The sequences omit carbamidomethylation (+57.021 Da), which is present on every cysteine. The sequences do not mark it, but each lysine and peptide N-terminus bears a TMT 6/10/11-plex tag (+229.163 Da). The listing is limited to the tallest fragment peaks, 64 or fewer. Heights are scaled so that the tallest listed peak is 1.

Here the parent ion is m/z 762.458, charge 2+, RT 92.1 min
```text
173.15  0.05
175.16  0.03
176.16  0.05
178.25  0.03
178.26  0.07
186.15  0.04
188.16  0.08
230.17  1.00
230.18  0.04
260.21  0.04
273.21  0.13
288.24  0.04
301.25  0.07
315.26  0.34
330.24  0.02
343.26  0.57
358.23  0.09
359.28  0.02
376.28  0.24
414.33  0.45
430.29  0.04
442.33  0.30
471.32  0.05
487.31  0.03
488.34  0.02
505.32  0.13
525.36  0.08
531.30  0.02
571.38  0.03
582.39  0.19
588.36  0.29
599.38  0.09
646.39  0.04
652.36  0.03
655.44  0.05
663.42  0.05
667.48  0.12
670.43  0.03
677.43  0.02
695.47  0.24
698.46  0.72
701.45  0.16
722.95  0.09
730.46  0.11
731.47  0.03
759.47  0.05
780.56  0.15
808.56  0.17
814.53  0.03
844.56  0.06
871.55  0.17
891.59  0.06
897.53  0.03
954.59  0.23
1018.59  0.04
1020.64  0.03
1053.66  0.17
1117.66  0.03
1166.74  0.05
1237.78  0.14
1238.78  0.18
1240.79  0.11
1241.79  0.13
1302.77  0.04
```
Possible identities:
- LVM(ox)GLIM(ox)EK (0.99)
Modifications: oxidation on M3 and oxidation on M7
Monoisotopic mass: 1522.8869 Da
Explained intensity: 57%
Source protein: Cell division protein (Dhaf_2994, B8FYU4)
Location: 13-21
Measured neutral mass: 1522.901 Da
Order taken from the database: M3-G4
Peaks accounted for:
y1	376.28
y2	505.32
y3	652.36
b1	343.26
b2	442.33
b4	646.39
b5	759.47
y2-H2O	487.31
y3-CH4SO	588.36
y4-CH4SO	701.45
y5-CH4SO	814.53
y6-CH4SO	871.55
y7-CH4SO	1018.59
y8-CH4SO	1117.66
b3-CH4SO	525.36
b4-CH4SO	582.39
b5-CH4SO	695.47
b6-CH4SO	808.56
a1	315.26
a2	414.33
a5	731.47
precursor-CH4SO²⁺	730.46
cleaved tag	230.17

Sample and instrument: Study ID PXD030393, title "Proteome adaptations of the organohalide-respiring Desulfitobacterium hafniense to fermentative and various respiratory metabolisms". Sample source (organism): Desulfitobacterium hafniense DCB-2. Recorded for this sample: strain: DCB-2; material: cells; extract: OFF-Gel peptide fraction; fraction: 07. Enzyme: trypsin. Spectra from Orbitrap Fusion Lumos, fragmentation method HCD.